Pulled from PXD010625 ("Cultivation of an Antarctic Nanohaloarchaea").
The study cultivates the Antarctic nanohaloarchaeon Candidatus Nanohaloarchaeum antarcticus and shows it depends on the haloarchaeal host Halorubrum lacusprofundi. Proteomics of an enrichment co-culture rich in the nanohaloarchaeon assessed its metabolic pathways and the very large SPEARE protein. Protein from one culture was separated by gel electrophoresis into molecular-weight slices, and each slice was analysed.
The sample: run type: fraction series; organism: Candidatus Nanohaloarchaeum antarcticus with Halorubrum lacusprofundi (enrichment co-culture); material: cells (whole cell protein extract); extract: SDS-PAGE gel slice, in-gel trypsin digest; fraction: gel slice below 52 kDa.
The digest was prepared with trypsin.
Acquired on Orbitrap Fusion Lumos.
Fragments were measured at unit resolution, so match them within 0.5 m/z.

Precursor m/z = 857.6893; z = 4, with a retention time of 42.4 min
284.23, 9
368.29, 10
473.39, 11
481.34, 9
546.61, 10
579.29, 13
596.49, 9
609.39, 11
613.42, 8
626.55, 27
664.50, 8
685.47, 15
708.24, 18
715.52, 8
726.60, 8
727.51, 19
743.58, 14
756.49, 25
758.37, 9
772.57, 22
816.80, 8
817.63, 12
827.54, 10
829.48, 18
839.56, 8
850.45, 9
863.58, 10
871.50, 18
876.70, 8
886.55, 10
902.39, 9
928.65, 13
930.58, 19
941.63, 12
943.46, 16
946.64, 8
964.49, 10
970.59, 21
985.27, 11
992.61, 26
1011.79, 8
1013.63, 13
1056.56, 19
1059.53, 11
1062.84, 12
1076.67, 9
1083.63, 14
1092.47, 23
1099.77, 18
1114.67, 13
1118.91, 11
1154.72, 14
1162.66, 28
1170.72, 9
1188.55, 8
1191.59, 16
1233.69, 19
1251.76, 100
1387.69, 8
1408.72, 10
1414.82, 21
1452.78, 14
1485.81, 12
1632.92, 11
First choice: YGGAMVGDVNQVLTYGGIFAYPALVDAPDGKLR
Match probability: 0.99
Other candidates: none
Precursor error: -0.0 ppm
Share of listed intensity explained: 46%
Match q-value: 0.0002
Order not shown by the fragments: Y1-V6, G7-V9, T14-Y15, G17-I18, P28-D29, G30-R33
Fragment ions:
m/z 1251.76: y12
m/z 626.55: y12++
m/z 756.49: y7
m/z 1092.47: b11
m/z 970.59: y9
m/z 1414.82: y13
m/z 1233.69: y12-H2O
m/z 930.58: y18++
m/z 871.50: y8
m/z 1191.59: b12
m/z 685.47: y6
m/z 743.58: y14++
m/z 1154.72: y11
m/z 1083.63: y10
m/z 579.29: b6
m/z 1485.81: y14
m/z 1062.84: y20++
m/z 473.39: y4
m/z 1632.92: y15
m/z 964.49: b10
m/z 850.45: b9
m/z 902.39: y17++